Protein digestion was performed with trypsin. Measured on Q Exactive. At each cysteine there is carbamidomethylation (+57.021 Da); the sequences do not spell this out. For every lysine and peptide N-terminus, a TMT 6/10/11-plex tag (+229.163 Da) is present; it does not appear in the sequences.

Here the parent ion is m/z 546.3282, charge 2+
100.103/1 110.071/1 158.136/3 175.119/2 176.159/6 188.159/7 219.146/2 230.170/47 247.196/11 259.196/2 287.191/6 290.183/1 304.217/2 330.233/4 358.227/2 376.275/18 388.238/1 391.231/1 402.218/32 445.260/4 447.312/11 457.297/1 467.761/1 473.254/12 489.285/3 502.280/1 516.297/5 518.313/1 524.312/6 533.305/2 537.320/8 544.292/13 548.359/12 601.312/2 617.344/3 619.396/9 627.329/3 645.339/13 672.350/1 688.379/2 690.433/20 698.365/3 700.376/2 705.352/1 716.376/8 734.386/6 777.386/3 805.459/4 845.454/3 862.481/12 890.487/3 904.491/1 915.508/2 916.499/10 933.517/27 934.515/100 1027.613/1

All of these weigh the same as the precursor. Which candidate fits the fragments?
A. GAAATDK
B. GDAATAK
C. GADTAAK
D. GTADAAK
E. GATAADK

B. Series b and y, matched ions: 5 for A, 12 for B, 9 for C, 7 for D and 5 for E.

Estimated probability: 99%
Marked peaks: 230.170 tag ion; 259.196 a1; 287.191 b1; 376.275 y1; 402.218 b2; 445.260 a3; 447.312 y2; 473.254 b3; 516.297 a4; 537.320 parent-H2O++; 544.292 b4; 548.359 y3; 617.344 a5; 619.396 y4; 627.329 b5-H2O; 645.339 b5; 688.379 a6; 690.433 y5; 698.365 b6-H2O; 716.376 b6; 805.459 y6